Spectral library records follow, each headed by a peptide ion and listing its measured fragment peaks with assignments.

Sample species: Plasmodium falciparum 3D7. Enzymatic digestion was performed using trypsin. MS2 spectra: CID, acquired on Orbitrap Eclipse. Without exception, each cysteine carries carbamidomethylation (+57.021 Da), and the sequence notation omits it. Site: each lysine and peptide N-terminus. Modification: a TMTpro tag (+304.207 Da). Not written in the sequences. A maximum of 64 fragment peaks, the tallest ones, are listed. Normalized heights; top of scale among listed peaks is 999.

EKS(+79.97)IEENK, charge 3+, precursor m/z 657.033
181.585	33	?
230.170	31	?
305.215	38	intact tag
388.289	56	?
433.784	125	b2²⁺
434.258	107	b1
451.321	101	y1
468.295	254	b3-H3PO4²⁺
510.839	54	?
524.837	335	b4-H3PO4²⁺
565.364	172	y2
589.358	232	b5-H3PO4²⁺
598.716	39	?
607.856	554	?
609.369	34	?
615.043	32	?
616.862	35	?
630.378	366	?
633.305	40	?
637.805	38	?
637.909	49	?
638.347	131	b5²⁺
642.059	189	?
642.310	217	?
653.880	55	b6-H3PO4²⁺
676.396	39	y3-H2O
694.407	200	y3
702.869	80	b6²⁺
710.902	95	b7-H3PO4²⁺
719.433	165	y7-H3PO4²⁺
719.925	82	?
720.409	30	?
759.890	35	b7²⁺
768.421	42	y7²⁺
783.954	74	?
805.440	40	y4-H2O
811.465	28	?
819.973	103	?
821.476	168	?
823.450	221	y4
846.487	60	?
846.982	96	?
847.481	158	?
848.987	94	?
849.489	119	?
854.997	288	?
855.494	688	?
855.990	798	?
856.489	999	?
858.498	989	?
869.483	40	?
869.985	51	?
870.477	61	?
870.986	78	?
872.997	57	?
896.469	30	?
903.984	37	?
904.483	88	?
905.478	137	?
907.487	145	?
936.534	144	y5
1005.555	74	a3
1552.835	31	?
1560.869	35	?
Reliability: near certain

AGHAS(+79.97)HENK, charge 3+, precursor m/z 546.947
294.693	91	?
305.214	58	intact tag
343.200	39	?
351.714	86	?
388.287	149	?
404.282	73	?
410.231	74	?
416.235	75	y4²⁺
420.221	60	?
424.228	84	b6-H3PO4²⁺
450.746	112	y5-H3PO4²⁺
451.320	331	y1
466.251	54	?
474.752	38	?
476.749	38	?
477.242	215	?
486.264	129	y6-H3PO4²⁺
488.749	196	b7-H3PO4²⁺
492.958	41	?
498.310	196	?
498.952	55	?
499.285	69	?
500.762	51	?
502.280	110	?
502.610	328	?
504.956	57	?
507.954	78	?
508.284	973	?
508.616	999	?
520.292	99	?
522.277	61	?
522.528	105	?
526.231	40	?
531.280	39	?
531.776	129	?
535.270	40	?
537.262	45	?
537.739	56	b7²⁺
541.341	52	?
554.779	138	?
565.363	200	y2
569.292	70	?
570.332	97	b3
588.379	187	?
594.759	44	b8²⁺
610.363	45	?
641.370	117	b4
656.346	56	?
658.396	40	?
681.853	78	?
682.352	86	?
684.861	121	?
689.865	87	?
690.363	271	?
690.862	358	?
693.371	404	?
693.870	485	?
694.409	89	y3
702.421	38	?
705.861	40	?
710.391	54	b5-H3PO4
742.859	41	?
839.435	56	?
953.478	41	?
Reliability: near certain

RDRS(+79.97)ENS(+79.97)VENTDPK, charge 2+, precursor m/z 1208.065
388.288	13	?
451.321	13	y1
461.308	17	?
530.363	36	y2-H2O
547.371	15	?
548.373	444	y2
576.343	41	b2
732.445	13	b3
801.466	10	b4-H3PO4
836.405	13	?
845.409	20	?
878.491	22	y5
1007.532	19	y6
1088.082	14	?
1092.573	18	?
1096.090	32	?
1101.082	147	?
1101.579	215	?
1106.602	12	y7
1110.087	999	?
1119.092	115	?
1141.066	13	?
1141.561	27	?
1142.536	13	b6
1190.560	19	?
1191.060	41	?
1310.618	20	b8-H3PO4
1439.659	14	b9-H3PO4
1537.637	13	b9
1653.787	12	?
1654.773	20	?
1671.799	82	?
1689.810	45	?
1741.807	24	y12-H3PO4
1751.765	32	?
1752.758	40	?
1769.777	245	b12-H3PO4
1787.786	48	?
1839.786	18	y12
1849.749	20	b12-H2O
1850.753	26	b12-H2O isotope
1867.754	227	b12
Reliability: near certain